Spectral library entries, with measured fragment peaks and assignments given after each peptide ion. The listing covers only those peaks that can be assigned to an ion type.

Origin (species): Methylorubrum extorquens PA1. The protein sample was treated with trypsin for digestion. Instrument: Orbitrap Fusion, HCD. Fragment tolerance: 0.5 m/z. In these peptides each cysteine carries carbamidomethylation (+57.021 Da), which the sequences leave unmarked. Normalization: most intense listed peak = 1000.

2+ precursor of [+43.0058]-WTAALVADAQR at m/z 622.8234
1015.64,245 (y10)
914.71,424 (y9)
843.61,267 (y8)
772.49,749 (y7)
659.44,846 (y6)
560.35,1000 (y5)
489.25,724 (y4)
474.21,263 (b4 isotope)
473.19,766 (b4)
402.26,475 (b3)
384.18,607 (b3-H2O)
374.15,333 (a3 or y3)
313.13,283 (b2-H2O)
175.06,410 (y1)
159.03,356 (W immonium)
ID confidence: fairly high, 90%